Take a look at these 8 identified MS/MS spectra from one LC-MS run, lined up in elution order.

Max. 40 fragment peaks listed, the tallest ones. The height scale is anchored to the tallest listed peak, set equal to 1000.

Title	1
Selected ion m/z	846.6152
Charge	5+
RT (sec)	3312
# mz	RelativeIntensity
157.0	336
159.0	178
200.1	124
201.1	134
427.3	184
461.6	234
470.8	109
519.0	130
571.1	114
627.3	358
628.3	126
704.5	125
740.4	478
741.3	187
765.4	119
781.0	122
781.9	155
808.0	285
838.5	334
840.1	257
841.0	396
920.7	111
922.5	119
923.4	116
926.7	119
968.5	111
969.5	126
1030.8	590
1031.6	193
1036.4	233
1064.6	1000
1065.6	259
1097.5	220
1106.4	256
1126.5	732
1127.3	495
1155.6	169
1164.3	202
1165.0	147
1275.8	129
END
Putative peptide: HSSTDVLLSVTGEQYGRPISGQKEVHGMAQPSQNNYWK, probability 90%
Peak assignments:
- 1064.6: b20++
- 1126.5: y30+++ or b32+++
- 1030.8: y27+++
- 740.4: b7
- 627.3: b6
- 157.0: b3++
- 1036.4: y8
- 1097.5: y29+++ or b31+++
- 1164.3: y31+++
- 741.3: b7 isotope
- 427.3: b8++
- 159.0: imm W
- 519.0: y8++
- 628.3: b6 isotope
- 781.0: y13++
- 922.5: b9-H2O
- 571.1: b11++
- 968.5: y25+++
- 470.8: b9++

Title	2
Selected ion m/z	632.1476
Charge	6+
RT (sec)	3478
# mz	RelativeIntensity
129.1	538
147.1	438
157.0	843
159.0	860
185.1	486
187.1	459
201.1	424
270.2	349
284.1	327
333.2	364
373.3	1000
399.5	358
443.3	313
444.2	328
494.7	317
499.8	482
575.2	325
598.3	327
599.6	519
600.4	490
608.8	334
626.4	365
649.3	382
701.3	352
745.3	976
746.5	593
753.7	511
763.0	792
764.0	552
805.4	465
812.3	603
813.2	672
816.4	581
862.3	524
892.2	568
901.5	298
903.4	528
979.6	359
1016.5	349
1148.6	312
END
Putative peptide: SPSDRDSASIVTIDAHAPHHPVVHLSAGSTPWEWK, probability 90%
Peak assignments:
- 373.3: b7++ or y5++
- 745.3: b7 or y5
- 159.0: imm W
- 816.4: b8
- 903.4: b9
- 185.1: b2
- 147.1: y1
- 333.2: y2
- 979.6: b19++
- 1016.5: b10
- 1148.6: y10
- 901.5: b18-H2O++

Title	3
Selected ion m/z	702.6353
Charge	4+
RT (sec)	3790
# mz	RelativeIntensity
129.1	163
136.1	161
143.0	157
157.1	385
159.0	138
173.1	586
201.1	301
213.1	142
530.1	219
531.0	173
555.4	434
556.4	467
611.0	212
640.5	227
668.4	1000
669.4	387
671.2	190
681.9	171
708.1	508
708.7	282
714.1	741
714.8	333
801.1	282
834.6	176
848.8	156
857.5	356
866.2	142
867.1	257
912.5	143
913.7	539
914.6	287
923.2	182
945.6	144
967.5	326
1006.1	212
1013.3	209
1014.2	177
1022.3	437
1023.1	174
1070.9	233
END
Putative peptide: RATLLLPPTLMAASSEDDIDRRPIR, probability 90%
Peak assignments:
- 668.4: b6
- 714.1: y19+++
- 1022.3: y18++
- 555.4: b5
- 669.4: b6 isotope
- 157.1: y1-H2O
- 801.1: y14++
- 1070.9: y19++
- 923.2: y16++
- 834.6: a8
- 681.9: y18+++
- 129.1: a1
- 945.6: b9-H2O

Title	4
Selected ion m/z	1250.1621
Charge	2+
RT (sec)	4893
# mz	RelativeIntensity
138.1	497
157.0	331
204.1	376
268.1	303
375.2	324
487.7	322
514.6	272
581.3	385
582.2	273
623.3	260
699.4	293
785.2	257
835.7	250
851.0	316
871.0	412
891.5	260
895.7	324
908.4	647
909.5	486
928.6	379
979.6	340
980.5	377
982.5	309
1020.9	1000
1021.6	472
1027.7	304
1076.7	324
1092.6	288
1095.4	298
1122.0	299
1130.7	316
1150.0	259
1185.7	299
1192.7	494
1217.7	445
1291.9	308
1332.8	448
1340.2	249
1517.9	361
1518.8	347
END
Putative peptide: LAEPVASSQVLIVAAAAPTSPDHSPA, probability 90%
Peak assignments:
- 908.4: y9
- 1192.7: y13
- 581.3: b6
- 1517.9: y16
- 1518.8: y16 isotope
- 979.6: y10
- 157.0: a2
- 982.5: b10
- 1291.9: y14
- 1122.0: y12
- 1095.4: b11
- 623.3: y6
- 891.5: y9-NH3

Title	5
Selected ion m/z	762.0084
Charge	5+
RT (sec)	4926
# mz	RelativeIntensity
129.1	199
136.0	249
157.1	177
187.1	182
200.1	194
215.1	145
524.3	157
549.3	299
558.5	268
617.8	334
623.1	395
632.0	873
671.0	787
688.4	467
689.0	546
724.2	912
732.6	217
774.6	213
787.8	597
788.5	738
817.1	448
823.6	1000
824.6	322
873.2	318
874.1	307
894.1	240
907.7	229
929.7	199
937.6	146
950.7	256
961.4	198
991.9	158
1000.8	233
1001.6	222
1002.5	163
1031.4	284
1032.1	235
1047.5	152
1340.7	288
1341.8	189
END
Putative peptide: ILHRHELDTFLAQAVSTQLYEPDQLQELKIEK, probability 90%
Peak assignments:
- 823.6: b14++
- 724.2: b12++
- 632.0: b10++
- 671.0: y11++
- 787.8: y20+++ or b13++
- 688.4: b11++ or y17+++
- 817.1: y13++
- 873.2: b15++
- 1340.7: y11
- 1031.4: b18++ or y17++
- 558.5: b9++
- 136.0: imm Y
- 1000.8: y8
- 907.7: b16-H2O++
- 129.1: y1-H2O
- 1341.8: y11 isotope
- 937.6: y15++

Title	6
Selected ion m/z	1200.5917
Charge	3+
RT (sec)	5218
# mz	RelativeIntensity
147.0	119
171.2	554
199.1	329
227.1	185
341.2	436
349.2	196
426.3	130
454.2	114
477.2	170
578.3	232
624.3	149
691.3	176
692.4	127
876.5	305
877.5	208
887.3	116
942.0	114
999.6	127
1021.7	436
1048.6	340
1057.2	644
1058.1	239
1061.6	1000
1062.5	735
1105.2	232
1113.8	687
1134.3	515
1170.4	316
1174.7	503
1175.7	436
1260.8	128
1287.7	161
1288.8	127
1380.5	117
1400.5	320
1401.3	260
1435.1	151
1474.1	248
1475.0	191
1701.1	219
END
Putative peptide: VVPENLGLQEGTHELCYNAACALIGQGQLTQAMK, probability 90%
Peak assignments:
- 1061.6: y10
- 1062.5: y10 isotope
- 1113.8: y21++
- 171.2: a2
- 1174.7: y11
- 1175.7: y11 isotope
- 199.1: b2
- 876.5: y8
- 578.3: y5
- 1701.1: y32++
- 877.5: y8 isotope
- 349.2: y3
- 691.3: y6
- 477.2: y4
- 1287.7: y12
- 624.3: a6
- 1288.8: y12 isotope
- 147.0: y1
- 942.0: b17++

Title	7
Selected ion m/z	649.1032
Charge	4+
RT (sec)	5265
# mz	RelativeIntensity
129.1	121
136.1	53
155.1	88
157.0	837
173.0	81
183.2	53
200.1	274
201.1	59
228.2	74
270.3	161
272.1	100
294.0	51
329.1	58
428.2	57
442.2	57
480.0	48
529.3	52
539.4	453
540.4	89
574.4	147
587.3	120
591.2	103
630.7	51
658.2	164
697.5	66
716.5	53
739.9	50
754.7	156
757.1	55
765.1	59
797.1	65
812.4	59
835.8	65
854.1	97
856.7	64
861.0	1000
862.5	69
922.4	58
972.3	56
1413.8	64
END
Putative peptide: RTESIATQAENLVKEAAELPLGPR, probability 90%
Peak assignments:
- 157.0: y1-H2O
- 539.4: y5
- 658.2: b6 or b12++
- 270.3: y5++
- 129.1: a1
- 587.3: b5
- 591.2: y11++
- 272.1: y2
- 854.1: y16++
- 540.4: y5 isotope
- 862.5: b16-H2O++
- 1413.8: b13
- 329.1: y3
- 442.2: y4
- 480.0: b9++

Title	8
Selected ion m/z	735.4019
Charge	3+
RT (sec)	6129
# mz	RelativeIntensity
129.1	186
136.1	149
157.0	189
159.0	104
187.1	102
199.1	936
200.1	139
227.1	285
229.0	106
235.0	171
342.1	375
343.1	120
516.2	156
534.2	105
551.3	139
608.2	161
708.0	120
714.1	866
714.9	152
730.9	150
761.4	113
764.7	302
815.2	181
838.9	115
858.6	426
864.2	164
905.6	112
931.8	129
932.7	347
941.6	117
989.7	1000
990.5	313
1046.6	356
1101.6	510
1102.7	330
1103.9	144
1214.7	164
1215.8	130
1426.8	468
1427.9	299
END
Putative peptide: ILDFSTTPDLPDQVLRVFK, probability 99%
Peak assignments:
- 989.7: y17++
- 199.1: a2
- 714.1: y12++
- 1101.6: y9
- 1426.8: y12
- 858.6: y15++
- 342.1: b3
- 1102.7: y9 isotope
- 764.7: y13++
- 1427.9: y12 isotope
- 227.1: b2
- 129.1: y1-H2O
- 815.2: y14++
- 1214.7: y10
- 608.2: y10++
- 551.3: y9++
- 1215.8: y10 isotope
- 931.8: y16++
- 761.4: y6

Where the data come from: The sample was prepared from Mus musculus. The proteins underwent trypsin digestion. Mass spectrometer: Orbitrap Fusion. Fragmentation method: HCD. MS2 resolution: low (0.5 m/z tolerance).